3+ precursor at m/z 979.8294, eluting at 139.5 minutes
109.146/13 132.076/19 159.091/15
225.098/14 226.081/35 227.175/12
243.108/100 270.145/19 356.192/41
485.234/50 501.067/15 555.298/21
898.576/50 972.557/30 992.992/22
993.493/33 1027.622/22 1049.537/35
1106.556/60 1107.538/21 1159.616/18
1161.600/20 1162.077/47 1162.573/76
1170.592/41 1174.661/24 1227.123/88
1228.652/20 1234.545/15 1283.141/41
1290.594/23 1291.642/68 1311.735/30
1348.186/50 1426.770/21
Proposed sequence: NQLEIQNLQEDWDHFEPLLSSLLR [high, 99%]
Modifications: none
Molecular formula: C131H201N35O42
Theoretical neutral mass: 2936.4668 Da
Precursor error: -0.2 ppm
Bond coverage: 11 of 23
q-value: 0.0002
Order not shown by the fragments: N1-Q2, Q9-W12, H14-F15, P17-R24
Peak assignments: 159.091 -> imm(W) | 225.098 -> b2-H2O | 226.081 -> b2-NH3 | 227.175 -> int. LL | 243.108 -> b2 | 356.192 -> b3 | 485.234 -> b4 | 898.576 -> y8 | 992.992 -> y16^2 | 993.493 -> y16^2 isotope | 1027.622 -> y9 | 1049.537 -> y17^2 | 1106.556 -> y18^2 | 1162.077 -> y19-NH3^2 | 1162.573 -> y19-NH3^2 isotope | 1170.592 -> y19^2 | 1227.123 -> y20^2 | 1283.141 -> y21-NH3^2 | 1291.642 -> y21^2 | 1311.735 -> y11 | 1348.186 -> y22^2 | 1426.770 -> y12

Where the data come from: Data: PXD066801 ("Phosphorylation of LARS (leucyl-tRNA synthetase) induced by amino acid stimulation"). The sample comes from Homo sapiens. The study asks which post-translational modifications leucyl-tRNA synthetase (LARS) acquires when cells are stimulated with amino acids, linked to its lysosomal, mTORC1-activating role. FLAG-tagged LARS expressed in HEK293T cells was affinity-purified after 24 h amino acid starvation or after 1 h amino acid restimulation, and the LARS gel band was analysed for phosphorylation. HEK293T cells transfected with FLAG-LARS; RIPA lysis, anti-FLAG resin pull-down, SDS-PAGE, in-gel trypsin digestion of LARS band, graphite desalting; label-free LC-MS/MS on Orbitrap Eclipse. Digestion: trypsin. Note that the instrument was Orbitrap Eclipse.